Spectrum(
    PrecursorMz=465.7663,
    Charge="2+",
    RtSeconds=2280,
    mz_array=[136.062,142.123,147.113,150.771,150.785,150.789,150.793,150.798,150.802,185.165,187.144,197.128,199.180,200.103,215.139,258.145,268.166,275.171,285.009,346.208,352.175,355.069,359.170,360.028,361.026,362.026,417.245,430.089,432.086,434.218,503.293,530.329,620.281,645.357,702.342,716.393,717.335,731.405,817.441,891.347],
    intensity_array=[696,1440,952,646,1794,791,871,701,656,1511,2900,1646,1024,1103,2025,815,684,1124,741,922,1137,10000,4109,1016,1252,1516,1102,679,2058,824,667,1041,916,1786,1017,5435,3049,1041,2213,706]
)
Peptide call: LTADIAAQK [very high]
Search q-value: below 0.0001; Neutral mass: 929.518 Da
Annotated peaks:
147.113,y1+
275.171,y2+
346.208,y3+
417.245,y4+
530.329,y5+
645.357,y6+
716.393,y7+
817.441,y8+
215.139,b2+
258.145,y2-NH3+
197.128,b2-H2O+
268.166,b3-H2O+
187.144,a2+

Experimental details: Organism: Chlamydomonas reinhardtii. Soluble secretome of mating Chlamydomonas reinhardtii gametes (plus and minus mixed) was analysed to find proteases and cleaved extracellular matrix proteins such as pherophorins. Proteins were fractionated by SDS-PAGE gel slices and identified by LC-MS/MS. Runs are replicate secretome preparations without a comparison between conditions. The sample: material: soluble secretome of mating gametes; extract: SDS-PAGE gel slice, tryptic digest. Protease: trypsin. Instrument for these spectra: Orbitrap Fusion.